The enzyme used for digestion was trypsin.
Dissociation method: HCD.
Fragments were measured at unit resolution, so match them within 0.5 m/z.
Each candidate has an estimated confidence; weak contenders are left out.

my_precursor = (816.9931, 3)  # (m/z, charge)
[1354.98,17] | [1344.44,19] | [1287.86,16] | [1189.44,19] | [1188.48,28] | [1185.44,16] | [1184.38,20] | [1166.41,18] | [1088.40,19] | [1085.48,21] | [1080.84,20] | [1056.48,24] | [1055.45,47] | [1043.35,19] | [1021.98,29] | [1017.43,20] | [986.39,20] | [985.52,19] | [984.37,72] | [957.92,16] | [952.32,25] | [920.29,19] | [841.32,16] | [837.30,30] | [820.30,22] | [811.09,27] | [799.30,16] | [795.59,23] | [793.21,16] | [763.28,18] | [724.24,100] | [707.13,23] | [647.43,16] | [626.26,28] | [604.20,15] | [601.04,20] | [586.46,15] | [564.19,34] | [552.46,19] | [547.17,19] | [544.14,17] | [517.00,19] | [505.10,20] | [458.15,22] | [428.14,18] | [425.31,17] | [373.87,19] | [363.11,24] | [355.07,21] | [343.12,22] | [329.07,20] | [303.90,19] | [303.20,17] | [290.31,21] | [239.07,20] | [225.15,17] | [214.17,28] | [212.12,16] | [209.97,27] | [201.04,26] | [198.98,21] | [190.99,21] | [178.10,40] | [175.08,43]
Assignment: QITC[Carbamidomethyl]SSENNAC[Carbamidomethyl]EAFIC[Carbamidomethyl]NC[Carbamidomethyl]DR - 0.99
Molecular formula: C94H149N31O38S4
Calculated mass: 2447.9563 Da
Precursor error: +0.5 ppm
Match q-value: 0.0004
Neutral mass: 2447.957 Da
Order not fixed by the main ion series: Q1-T3, C4-N8, N9-A10, N17-C18
What each peak is: y5 (724.24) | y7 (984.37) | y8 (1055.45) | y1 (175.08) | y4 (564.19) | y6 (837.30) | a2 (214.17) | precursor-H2O+++ (811.09) | y8 M+1 (1056.48) | b3 (343.12) | y6-NH3 (820.30) | y9 (1184.38) | b18++ (1080.84) | b8 (920.29) | y4-NH3 (547.17) | y10 (1344.44) | y7 M+1 (985.52) | y9-H2O (1166.41) | y9 M+1 (1185.44)